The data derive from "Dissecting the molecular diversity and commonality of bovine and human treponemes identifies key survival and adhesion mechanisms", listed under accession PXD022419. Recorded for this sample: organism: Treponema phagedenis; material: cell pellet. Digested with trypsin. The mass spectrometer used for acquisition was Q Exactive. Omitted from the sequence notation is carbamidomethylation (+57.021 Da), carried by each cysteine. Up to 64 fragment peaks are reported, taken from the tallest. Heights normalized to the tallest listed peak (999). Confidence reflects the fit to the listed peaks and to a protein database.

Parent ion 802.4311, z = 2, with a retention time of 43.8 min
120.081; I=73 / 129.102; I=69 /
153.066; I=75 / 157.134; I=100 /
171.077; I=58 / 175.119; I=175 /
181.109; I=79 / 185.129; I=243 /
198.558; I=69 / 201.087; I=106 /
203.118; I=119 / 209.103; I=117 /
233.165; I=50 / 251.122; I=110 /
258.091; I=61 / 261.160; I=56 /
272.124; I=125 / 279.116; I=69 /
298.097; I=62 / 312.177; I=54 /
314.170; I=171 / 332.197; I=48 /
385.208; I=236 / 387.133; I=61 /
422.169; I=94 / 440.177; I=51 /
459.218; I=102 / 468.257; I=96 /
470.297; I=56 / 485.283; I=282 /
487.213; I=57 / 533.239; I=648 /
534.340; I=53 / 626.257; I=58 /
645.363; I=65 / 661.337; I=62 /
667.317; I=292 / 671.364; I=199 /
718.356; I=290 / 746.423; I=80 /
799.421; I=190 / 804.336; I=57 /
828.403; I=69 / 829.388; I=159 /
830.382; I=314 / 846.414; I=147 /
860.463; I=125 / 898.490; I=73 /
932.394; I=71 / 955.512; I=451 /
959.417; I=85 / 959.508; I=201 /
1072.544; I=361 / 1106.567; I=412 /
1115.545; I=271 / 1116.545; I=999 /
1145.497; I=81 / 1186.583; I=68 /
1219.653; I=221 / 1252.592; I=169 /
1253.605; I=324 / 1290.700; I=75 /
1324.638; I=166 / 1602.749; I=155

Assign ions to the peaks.
533.239 = y4, 661.337 = y5 +K, 718.356 = y6 +G, 846.414 = y7 +Q, 959.508 = y8 +L, 1106.567 = y9 +F, 1219.653 = y10 +L, 1290.700 = y11 +A, 185.129 = b2 +LA, 314.170 = b3 +E, 385.208 = b4 +A, 645.363 = b6 +LF, 129.102 = y1-H2O, 828.403 = y7-H2O, 829.388 = y7-NH3, 157.134 = a2, 272.124 = internal AEA, 332.197 = internal ALF, 387.133 = internal PCE, 120.081 = immonium F

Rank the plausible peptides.
- LAEALFLQGKPCEK | 0.99
Looks chimeric with: FMAHCGVQWPNVR (2+, m/z 801.38): 175.119 = y1, 279.116 = b2, 485.283 = y4, 487.213 = b4, 671.364 = y5, 799.421 = y6, 898.490 = y7, 955.512 = y8, 1115.545 = y9